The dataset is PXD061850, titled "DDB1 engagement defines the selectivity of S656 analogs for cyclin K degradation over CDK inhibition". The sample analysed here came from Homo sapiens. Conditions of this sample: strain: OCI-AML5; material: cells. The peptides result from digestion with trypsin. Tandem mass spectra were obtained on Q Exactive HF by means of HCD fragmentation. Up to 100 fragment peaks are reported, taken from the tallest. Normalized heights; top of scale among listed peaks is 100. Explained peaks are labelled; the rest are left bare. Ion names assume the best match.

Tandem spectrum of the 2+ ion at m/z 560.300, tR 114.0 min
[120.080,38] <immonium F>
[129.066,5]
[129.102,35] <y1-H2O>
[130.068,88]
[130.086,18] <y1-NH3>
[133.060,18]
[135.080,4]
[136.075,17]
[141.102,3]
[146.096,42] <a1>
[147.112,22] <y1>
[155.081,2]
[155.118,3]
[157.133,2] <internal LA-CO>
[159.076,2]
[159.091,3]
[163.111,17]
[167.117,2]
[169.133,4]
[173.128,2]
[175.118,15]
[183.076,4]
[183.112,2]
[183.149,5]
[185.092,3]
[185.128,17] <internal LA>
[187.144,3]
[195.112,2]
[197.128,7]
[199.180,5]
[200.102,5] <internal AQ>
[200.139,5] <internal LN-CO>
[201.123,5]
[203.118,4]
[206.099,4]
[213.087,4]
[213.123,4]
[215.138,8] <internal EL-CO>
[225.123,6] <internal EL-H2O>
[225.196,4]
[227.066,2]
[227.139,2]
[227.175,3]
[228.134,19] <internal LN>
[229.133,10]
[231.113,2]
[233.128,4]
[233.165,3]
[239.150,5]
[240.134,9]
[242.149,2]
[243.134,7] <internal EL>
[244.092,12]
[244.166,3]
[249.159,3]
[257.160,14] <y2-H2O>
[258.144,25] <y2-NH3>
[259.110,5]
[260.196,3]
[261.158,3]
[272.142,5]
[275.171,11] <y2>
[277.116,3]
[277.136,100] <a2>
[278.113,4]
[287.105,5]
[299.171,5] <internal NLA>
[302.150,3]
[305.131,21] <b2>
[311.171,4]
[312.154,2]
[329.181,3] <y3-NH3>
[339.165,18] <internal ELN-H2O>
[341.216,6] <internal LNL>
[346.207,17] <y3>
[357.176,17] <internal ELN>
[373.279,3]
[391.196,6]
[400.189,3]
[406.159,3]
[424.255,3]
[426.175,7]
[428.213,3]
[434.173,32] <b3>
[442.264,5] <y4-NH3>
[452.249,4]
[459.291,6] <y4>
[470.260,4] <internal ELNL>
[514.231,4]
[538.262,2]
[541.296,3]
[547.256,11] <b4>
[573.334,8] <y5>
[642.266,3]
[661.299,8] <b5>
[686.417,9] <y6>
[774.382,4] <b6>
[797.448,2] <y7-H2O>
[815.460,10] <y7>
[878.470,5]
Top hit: (+26)-FMELNLAQK
ID confidence: 0.90
Share of listed intensity explained: 59%
Species: Homo sapiens
Order not shown by the fragments: F1-M2